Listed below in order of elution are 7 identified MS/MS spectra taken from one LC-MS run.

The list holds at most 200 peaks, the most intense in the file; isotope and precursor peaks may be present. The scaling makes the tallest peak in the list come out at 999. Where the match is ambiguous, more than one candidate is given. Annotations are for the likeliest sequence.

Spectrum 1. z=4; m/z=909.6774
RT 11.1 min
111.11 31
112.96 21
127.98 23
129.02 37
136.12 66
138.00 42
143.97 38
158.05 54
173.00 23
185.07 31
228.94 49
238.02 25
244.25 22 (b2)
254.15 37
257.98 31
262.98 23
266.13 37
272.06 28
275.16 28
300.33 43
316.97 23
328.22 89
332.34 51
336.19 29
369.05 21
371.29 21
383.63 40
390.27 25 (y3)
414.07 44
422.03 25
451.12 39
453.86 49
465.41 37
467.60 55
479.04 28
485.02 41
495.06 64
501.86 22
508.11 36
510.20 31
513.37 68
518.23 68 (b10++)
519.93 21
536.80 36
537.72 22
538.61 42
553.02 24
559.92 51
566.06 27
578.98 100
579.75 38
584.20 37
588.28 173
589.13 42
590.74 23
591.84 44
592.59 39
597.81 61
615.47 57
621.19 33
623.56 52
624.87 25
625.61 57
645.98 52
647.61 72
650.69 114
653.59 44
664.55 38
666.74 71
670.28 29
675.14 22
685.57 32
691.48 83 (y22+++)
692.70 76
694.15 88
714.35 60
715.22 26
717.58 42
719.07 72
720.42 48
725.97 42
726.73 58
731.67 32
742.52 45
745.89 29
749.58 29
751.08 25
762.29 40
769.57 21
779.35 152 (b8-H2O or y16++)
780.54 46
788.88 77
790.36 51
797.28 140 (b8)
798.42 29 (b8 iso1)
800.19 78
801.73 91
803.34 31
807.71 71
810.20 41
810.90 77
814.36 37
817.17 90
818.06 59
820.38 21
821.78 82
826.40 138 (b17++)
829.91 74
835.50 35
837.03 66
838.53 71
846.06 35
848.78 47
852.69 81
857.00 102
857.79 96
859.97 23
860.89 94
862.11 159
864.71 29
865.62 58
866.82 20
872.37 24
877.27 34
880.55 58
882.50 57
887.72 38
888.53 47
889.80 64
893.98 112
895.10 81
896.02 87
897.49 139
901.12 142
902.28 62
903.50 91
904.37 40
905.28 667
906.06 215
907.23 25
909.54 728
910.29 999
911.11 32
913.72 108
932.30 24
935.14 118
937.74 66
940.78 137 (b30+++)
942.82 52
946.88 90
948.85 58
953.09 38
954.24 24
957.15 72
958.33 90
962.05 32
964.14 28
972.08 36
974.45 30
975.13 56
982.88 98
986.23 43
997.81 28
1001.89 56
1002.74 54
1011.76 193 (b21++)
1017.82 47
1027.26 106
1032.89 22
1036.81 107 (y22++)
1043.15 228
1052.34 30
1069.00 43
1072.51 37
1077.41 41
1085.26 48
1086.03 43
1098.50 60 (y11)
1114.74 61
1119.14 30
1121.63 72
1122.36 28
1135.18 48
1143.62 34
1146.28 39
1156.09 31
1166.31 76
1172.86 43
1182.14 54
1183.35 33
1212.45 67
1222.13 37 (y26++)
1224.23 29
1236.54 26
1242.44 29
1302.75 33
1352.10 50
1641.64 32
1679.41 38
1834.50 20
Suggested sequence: SRGPSPNTHTTGGVTNSASLVGSGNNSGHSGNANANEK - probable, 90%
Elemental formula: C143H231N53O59 | Monoisotopic mass: 3634.6705 Da | Bonds covered: 10 of 37

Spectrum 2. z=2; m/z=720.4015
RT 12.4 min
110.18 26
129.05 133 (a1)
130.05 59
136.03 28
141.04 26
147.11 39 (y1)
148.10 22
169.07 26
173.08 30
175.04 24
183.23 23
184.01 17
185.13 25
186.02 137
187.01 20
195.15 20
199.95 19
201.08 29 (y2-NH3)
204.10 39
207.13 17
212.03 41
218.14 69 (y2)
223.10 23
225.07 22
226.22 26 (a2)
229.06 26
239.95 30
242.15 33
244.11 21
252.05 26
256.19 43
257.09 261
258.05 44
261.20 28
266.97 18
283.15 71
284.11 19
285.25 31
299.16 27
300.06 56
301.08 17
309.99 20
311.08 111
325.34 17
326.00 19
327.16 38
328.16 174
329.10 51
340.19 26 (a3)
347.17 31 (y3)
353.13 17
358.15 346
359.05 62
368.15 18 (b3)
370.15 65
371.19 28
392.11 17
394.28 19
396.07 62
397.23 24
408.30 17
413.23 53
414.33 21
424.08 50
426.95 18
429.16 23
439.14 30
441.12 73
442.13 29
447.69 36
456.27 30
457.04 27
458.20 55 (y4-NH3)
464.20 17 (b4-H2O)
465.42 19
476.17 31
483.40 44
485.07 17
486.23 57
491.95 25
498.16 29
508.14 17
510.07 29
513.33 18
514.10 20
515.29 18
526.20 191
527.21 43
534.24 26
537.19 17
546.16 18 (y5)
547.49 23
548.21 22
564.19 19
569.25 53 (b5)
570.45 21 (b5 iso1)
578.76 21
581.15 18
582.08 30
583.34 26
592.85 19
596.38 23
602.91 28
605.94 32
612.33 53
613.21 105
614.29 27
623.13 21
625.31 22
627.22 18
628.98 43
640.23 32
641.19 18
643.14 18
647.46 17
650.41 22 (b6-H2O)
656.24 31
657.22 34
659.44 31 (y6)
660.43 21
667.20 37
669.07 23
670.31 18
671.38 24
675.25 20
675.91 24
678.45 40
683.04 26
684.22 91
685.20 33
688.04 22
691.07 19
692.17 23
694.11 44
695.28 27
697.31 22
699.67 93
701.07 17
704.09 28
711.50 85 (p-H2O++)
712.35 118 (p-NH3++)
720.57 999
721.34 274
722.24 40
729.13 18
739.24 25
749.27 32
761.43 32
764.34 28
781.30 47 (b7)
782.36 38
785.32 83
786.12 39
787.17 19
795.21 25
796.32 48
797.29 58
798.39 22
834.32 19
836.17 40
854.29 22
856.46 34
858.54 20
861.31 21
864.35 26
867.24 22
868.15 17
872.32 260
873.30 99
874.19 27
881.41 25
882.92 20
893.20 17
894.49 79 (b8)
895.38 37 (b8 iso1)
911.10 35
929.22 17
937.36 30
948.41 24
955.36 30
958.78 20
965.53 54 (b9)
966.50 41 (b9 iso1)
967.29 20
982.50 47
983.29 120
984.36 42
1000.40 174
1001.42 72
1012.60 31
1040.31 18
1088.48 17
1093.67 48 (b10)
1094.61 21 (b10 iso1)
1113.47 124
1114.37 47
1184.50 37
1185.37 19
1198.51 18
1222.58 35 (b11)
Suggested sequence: RPNNSVILAQEAK - probable, 90%
Elemental formula: C61H106N20O20 | Monoisotopic mass: 1438.7892 Da | Bonds covered: 8 of 12

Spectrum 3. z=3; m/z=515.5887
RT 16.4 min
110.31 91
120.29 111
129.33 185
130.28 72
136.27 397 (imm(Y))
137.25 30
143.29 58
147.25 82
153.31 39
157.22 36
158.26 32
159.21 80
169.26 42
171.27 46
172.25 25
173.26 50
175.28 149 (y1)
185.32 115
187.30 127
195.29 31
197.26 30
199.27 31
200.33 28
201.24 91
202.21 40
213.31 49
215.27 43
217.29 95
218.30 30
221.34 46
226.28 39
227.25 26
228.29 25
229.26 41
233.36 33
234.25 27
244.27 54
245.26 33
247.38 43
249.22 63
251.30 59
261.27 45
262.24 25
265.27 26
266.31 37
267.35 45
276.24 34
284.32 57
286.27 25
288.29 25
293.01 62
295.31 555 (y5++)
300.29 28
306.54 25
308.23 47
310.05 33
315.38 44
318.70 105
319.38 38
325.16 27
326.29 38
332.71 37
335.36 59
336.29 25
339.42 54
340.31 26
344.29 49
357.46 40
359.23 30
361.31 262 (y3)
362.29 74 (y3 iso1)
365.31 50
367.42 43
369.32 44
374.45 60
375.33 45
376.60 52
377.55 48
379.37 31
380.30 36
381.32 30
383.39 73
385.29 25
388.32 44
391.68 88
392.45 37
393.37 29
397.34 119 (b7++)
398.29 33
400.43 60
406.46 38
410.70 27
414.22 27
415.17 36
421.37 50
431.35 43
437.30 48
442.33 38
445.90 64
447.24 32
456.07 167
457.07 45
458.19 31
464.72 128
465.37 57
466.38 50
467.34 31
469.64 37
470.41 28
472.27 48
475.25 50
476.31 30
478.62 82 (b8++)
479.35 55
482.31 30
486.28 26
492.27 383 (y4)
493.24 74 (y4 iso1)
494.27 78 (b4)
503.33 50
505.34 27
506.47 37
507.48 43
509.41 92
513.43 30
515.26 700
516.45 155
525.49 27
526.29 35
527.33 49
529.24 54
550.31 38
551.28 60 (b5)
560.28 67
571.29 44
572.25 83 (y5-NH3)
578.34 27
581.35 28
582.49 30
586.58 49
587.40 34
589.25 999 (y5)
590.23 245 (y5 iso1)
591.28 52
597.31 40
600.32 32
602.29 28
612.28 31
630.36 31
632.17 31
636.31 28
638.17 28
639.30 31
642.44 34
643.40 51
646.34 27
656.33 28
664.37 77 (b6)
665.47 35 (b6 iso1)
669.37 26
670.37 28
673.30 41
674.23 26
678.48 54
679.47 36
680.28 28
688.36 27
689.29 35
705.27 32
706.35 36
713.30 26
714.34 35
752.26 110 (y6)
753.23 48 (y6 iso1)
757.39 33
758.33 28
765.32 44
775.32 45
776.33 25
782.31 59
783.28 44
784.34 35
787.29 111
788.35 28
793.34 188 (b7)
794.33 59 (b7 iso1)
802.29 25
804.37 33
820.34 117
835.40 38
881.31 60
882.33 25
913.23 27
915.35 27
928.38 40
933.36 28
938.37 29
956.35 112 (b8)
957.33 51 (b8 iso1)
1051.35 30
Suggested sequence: DKLHGLEYPMGER - secure, 99%
Elemental formula: C67H105N19O21S | Monoisotopic mass: 1543.7453 Da | Bonds covered: 8 of 12

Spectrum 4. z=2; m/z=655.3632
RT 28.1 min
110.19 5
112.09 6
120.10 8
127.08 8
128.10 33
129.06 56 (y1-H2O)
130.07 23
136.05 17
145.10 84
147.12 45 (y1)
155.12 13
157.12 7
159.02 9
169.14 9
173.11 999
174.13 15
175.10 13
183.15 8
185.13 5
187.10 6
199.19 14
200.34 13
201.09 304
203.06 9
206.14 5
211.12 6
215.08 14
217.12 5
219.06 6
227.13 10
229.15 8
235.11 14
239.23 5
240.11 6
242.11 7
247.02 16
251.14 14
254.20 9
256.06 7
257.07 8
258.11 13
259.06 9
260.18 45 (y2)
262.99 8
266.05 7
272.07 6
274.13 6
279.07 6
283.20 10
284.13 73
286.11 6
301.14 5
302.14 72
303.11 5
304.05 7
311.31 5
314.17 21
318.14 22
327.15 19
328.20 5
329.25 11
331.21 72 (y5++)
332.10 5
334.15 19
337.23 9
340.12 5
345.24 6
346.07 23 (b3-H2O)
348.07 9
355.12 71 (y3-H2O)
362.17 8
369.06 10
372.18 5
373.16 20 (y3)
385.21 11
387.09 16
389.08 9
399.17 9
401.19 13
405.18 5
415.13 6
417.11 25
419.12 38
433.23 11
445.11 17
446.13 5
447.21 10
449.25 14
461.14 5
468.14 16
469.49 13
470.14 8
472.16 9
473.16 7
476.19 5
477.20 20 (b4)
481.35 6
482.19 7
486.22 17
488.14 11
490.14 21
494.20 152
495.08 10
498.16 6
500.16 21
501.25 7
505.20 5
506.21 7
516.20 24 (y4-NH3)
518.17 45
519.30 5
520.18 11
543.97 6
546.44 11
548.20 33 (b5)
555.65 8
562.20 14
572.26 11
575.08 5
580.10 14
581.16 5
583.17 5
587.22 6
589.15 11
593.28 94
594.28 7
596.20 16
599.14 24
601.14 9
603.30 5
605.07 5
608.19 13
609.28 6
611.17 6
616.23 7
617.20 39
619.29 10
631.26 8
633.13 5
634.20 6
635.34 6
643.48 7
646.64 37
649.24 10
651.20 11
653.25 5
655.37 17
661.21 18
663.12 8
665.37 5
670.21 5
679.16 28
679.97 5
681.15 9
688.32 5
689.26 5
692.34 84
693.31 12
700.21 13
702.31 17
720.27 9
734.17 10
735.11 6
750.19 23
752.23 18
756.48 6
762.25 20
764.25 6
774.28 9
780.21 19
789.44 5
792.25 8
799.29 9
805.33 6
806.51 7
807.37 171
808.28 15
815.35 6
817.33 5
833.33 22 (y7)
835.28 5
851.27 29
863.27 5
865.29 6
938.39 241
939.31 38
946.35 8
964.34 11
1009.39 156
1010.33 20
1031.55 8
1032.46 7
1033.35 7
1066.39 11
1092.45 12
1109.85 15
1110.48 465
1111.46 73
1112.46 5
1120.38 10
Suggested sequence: FSELATKC[Carbamidomethyl]IIK - probable, 90%
Elemental formula: C59H100N14O17S | Monoisotopic mass: 1308.7112 Da | Bonds covered: 6 of 10

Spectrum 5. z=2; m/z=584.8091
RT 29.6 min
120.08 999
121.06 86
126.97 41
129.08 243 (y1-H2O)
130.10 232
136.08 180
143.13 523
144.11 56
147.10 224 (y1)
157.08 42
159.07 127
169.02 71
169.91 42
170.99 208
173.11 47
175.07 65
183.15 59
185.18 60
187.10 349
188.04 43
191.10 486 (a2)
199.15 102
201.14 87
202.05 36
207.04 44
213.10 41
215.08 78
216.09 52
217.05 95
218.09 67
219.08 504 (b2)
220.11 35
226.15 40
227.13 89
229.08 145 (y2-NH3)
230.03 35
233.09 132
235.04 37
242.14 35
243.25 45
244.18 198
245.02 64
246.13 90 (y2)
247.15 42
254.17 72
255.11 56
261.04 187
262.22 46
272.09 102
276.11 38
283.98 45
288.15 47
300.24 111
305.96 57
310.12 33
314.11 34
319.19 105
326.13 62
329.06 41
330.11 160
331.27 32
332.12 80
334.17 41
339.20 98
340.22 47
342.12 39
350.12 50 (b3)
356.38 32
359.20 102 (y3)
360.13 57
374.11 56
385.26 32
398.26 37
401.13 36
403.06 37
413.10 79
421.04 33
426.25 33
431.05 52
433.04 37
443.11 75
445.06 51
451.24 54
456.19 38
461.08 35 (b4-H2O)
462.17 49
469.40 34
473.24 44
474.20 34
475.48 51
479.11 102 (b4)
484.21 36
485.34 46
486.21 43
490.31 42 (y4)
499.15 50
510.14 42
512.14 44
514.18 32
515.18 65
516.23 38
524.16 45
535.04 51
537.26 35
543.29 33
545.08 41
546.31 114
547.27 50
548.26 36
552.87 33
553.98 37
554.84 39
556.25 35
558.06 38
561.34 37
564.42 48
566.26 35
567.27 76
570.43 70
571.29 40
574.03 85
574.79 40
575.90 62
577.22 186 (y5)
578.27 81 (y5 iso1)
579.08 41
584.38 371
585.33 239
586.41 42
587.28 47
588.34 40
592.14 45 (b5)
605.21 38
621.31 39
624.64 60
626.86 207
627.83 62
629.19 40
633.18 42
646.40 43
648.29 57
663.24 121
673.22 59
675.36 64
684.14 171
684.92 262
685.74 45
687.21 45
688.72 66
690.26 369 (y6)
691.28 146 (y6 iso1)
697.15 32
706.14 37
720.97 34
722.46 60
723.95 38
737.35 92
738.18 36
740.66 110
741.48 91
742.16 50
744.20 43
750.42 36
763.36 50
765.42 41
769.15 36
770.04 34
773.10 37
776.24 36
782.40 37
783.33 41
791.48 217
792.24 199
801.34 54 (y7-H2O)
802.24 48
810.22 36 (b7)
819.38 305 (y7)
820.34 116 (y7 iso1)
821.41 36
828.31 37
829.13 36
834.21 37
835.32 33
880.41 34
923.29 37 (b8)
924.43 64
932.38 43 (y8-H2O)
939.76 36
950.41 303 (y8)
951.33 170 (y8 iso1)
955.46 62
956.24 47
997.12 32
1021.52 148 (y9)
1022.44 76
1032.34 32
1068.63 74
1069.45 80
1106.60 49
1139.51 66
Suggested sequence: FAMELSMLVK - secure, 99%
Elemental formula: C53H89N11O14S2 | Monoisotopic mass: 1167.6032 Da | Bonds covered: 9 of 9

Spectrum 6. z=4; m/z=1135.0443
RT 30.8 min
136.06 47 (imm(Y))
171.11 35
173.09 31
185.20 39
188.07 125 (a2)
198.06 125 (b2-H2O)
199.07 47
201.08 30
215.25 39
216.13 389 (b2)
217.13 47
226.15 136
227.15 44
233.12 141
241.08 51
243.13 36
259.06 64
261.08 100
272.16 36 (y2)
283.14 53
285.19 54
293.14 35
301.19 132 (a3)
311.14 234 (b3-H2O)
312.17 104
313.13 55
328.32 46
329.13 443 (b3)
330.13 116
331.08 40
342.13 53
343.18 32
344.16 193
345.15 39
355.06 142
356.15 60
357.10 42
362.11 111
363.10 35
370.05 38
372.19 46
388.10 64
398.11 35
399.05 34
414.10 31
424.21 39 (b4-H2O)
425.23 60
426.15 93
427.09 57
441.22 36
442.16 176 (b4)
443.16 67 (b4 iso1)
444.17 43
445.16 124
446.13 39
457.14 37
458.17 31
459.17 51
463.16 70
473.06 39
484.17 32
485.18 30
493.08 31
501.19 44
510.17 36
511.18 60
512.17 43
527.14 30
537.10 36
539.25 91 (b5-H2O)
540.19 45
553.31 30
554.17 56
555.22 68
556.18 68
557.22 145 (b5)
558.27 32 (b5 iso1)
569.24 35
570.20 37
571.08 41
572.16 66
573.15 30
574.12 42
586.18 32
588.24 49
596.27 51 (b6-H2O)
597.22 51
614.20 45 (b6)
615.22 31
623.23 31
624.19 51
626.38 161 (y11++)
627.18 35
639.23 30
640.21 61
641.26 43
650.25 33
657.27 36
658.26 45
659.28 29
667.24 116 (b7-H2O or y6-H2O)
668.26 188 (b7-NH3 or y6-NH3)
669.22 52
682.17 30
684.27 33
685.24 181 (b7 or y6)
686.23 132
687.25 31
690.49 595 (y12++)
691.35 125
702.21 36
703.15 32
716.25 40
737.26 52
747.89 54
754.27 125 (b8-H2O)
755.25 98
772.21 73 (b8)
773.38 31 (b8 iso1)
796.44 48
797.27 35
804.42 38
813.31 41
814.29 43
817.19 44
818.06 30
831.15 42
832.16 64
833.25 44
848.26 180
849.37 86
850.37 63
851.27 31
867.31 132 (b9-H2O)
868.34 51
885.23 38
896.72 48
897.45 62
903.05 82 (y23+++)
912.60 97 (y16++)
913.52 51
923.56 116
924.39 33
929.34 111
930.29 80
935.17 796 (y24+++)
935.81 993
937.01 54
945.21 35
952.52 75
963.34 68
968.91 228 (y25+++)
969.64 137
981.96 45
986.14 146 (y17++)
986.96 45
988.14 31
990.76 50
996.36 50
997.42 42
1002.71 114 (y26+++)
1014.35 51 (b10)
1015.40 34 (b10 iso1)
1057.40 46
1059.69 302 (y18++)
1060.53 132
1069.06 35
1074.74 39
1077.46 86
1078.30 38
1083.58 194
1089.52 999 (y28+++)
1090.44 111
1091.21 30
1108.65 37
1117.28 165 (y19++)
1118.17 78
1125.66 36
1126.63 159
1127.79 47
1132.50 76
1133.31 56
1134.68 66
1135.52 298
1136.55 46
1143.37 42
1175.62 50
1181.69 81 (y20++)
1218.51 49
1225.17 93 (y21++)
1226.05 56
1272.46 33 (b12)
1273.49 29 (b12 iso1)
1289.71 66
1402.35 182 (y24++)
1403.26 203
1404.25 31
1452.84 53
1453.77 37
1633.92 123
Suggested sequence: NTLLDGASIEEEPYTTPQESEDFFESLDKPSREPTQLAPR - secure, 99%
Elemental formula: C197H302N50O73 | Monoisotopic mass: 4536.1456 Da | Bonds covered: 21 of 39

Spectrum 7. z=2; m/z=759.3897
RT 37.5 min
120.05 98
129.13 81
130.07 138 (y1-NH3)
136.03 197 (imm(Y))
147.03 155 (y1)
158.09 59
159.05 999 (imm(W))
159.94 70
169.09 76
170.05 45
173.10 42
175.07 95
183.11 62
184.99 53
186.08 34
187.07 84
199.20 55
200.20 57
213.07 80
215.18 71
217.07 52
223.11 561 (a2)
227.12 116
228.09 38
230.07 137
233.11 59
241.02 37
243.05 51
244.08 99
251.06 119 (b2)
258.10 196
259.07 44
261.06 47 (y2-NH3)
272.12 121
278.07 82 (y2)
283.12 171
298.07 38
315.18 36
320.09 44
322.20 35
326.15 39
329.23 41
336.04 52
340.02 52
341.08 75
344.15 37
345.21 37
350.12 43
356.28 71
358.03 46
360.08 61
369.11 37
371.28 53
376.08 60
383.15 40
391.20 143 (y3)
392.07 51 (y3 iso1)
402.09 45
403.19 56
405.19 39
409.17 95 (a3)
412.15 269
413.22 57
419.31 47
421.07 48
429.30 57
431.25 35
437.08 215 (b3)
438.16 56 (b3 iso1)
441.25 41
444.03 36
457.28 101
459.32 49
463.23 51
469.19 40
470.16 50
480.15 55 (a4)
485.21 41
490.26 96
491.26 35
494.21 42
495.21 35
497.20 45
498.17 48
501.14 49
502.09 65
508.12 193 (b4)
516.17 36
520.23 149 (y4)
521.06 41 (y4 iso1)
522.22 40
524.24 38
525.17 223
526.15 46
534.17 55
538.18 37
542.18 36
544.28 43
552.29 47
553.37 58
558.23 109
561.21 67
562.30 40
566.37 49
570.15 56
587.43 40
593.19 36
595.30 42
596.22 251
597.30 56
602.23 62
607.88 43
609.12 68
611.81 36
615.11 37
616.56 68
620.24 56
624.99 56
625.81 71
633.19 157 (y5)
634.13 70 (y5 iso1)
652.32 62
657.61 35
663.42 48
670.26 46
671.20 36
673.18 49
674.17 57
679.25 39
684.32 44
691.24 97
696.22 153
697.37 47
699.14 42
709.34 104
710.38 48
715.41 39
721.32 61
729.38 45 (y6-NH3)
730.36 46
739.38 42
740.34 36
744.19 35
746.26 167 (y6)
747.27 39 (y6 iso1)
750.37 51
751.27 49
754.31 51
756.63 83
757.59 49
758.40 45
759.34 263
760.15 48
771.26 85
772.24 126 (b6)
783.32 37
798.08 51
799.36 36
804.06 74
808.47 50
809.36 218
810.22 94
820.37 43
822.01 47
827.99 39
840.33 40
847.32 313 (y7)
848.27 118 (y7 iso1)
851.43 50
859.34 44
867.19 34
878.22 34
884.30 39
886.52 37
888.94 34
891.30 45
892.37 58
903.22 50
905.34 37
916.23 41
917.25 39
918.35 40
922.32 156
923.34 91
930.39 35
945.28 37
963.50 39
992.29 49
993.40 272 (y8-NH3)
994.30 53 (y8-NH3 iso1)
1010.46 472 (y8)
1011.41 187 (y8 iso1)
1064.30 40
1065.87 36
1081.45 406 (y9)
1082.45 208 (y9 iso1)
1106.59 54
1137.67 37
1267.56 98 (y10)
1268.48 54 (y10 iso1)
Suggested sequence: SYWAYTLLELMK - secure, 99%
Elemental formula: C73H108N14O19S | Monoisotopic mass: 1516.7636 Da | Bonds covered: 10 of 11

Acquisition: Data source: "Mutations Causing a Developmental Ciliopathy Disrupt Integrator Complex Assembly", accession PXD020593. The study's record names Drosophila melanogaster and Homo sapiens. The study identifies INTS13 germline variants in families with an oral-facial-digital ciliopathy and tests how they affect Integrator complex assembly. These runs are affinity pull-downs from nuclear extracts of S2 cells expressing tagged wild-type INTS13, the two patient-derived INTS13 variants, or INTS15, compared with control pull-downs, to identify co-purifying Integrator subunits. Nuclear extracts, anti-FLAG agarose immunoprecipitation, S-Trap digestion with trypsin; nanoLC-MS/MS on C18 PepMap column, Orbitrap Fusion, positive mode top-speed DDA with ion-trap CID MS/MS, label free. Sample conditions: strain: S2. Protein cleavage by trypsin. Spectrometer: Orbitrap Fusion. Fragment m/z values are accurate only to about 0.5.